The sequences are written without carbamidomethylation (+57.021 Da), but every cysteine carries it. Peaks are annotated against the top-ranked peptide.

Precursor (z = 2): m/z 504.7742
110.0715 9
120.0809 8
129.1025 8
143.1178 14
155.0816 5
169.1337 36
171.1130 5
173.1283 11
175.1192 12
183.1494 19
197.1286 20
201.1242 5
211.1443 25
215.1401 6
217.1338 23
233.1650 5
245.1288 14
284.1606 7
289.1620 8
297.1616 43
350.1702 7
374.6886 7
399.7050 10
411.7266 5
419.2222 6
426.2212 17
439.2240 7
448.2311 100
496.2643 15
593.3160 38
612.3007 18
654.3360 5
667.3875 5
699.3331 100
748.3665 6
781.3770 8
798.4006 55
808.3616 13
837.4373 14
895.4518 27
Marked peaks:
175.1192 → y1 +R
289.1620 → y2 +N
426.2212 → y3 +H
612.3007 → y4 +W
699.3331 → y5 +S
350.1702 → y5^2
798.4006 → y6 +V
399.7050 → y6^2
895.4518 → y7 +P
448.2311 → y7^2
211.1443 → b2 +LP
781.3770 → y6-NH3
439.2240 → y7-H2O^2
183.1494 → a2
496.2643 → precursor-NH3^2
169.1337 → internal PV-CO
197.1286 → internal PV
284.1606 → internal PVS
110.0715 → imm H
Rank 1: LPVSWHNR (confidence 99%)
Elemental formula: C46H69N15O11; Monoisotopic mass: 1007.5301 Da; Matched intensity: 67%; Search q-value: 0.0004; Protein match: Lactadherin (Mfge8, P21956); Peptide ends: one end was not made by the enzyme; Residues the ladder does not order: none

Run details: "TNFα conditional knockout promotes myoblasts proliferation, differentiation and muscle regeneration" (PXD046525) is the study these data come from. The material is from Mus musculus. Experimental condition: material: primary myoblasts; genotype: floxed control (Tnf flox); time: 2 days differentiation; extract: cytoplasmic protein fraction. Proteins were proteolysed with trypsin. The measurements used Orbitrap Exploris 480 as the mass spectrometer and HCD for fragmentation.